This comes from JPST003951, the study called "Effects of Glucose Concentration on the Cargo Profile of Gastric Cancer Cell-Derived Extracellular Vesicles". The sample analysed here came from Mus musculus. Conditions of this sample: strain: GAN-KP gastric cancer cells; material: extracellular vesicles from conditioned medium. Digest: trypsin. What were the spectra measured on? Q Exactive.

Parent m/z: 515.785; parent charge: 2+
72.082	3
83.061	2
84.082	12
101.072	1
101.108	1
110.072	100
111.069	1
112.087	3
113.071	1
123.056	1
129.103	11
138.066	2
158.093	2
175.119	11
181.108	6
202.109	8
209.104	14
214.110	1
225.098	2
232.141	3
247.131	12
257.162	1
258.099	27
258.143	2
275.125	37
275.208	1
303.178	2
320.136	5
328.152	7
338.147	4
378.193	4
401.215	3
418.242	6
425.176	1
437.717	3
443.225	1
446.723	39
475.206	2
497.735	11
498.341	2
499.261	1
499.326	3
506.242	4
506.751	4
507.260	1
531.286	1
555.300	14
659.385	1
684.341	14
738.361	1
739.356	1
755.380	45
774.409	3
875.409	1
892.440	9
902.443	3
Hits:
1. KQDKVEQR [fairly confident]
PTMs: none; Molecular formula: C42H75N15O15; Calculated mass: 1029.5567 Da; Bond coverage: 5 of 7; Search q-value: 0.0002
Peaks accounted for:
72.082	3 <imm. V>
83.061	2 <?>
84.082	12 <imm. K-17>
101.072	1 <imm. Q>
101.108	1 <a1>
110.072	100 <?>
111.069	1 <?>
112.087	3 <imm. R-17>
113.071	1 <?>
123.056	1 <?>
129.103	11 <?>
138.066	2 <?>
158.093	2 <y1-17>
175.119	11 <y1>
181.108	6 <?>
202.109	8 <?>
209.104	14 <?>
214.110	1 <?>
225.098	2 <?>
232.141	3 <?>
247.131	12 <?>
257.162	1 <b2>
258.099	27 <?>
258.143	2 <?>
275.125	37 <?>
275.208	1 <?>
303.178	2 <y2>
320.136	5 <?>
328.152	7 <?>
338.147	4 <?>
378.193	4 <?>
401.215	3 <?>
418.242	6 <?>
425.176	1 <?>
437.717	3 <?>
443.225	1 <y7-17^2>
446.723	39 <?>
475.206	2 <?>
497.735	11 <?>
498.341	2 <?>
499.261	1 <?>
499.326	3 <?>
506.242	4 <?>
506.751	4 <?>
507.260	1 <?>
531.286	1 <y4>
555.300	14 <?>
659.385	1 <y5>
684.341	14 <?>
738.361	1 <?>
739.356	1 <?>
755.380	45 <?>
774.409	3 <y6>
875.409	1 <?>
892.440	9 <?>
902.443	3 <?>